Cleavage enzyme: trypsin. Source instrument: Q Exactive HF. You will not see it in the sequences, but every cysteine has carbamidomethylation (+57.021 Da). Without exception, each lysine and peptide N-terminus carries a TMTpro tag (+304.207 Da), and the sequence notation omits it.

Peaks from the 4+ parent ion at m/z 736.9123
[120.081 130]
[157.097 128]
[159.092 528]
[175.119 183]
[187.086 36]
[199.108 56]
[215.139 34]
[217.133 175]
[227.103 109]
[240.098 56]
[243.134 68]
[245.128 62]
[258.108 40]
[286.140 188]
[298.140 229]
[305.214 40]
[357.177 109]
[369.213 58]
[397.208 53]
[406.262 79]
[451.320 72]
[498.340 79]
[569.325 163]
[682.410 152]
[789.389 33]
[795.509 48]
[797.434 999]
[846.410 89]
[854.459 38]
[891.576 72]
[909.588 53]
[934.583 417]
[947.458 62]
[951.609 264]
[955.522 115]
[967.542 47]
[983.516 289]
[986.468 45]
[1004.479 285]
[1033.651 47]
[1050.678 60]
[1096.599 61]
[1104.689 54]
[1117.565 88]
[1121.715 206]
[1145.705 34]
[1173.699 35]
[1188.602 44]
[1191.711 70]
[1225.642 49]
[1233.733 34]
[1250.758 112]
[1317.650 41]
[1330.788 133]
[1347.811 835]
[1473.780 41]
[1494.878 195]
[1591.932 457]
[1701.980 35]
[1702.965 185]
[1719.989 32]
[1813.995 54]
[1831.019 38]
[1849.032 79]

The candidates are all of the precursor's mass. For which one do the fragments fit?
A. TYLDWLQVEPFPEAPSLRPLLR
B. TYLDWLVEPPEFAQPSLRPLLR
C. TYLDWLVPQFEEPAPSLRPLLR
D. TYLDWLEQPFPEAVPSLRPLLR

Result: D, TYLDWLEQPFPEAVPSLRPLLR.

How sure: confident
Ion assignments:
y1: 175.119
y4: 498.340
y8: 951.609
y9: 1050.678
y10: 1121.715
y11: 1250.758
y12: 1347.811
y13: 1494.878
y14: 1591.932
y15: 1719.989
y16: 1849.032
b1: 406.262
b2: 569.325
b3: 682.410
b4: 797.434
b5: 983.516
b6: 1096.599
b7: 1225.642
y8-NH3: 934.583
y9-NH3: 1033.651
y10-NH3: 1104.689
y11-NH3: 1233.733
y12-NH3: 1330.788
y15-H2O: 1701.980
y15-NH3: 1702.965
y16-H2O: 1831.019
a5: 955.522
internal PE-CO: 199.108
internal LE-CO: 215.139
internal PF-CO: 217.133
internal PE: 227.103
internal EQ-H2O: 240.098
internal LE: 243.134
internal PF: 245.128
internal EQ: 258.108
internal PEA: 298.140
internal PEAV: 397.208
Imm-F: 120.081
Imm-W: 159.092
whole tag: 305.214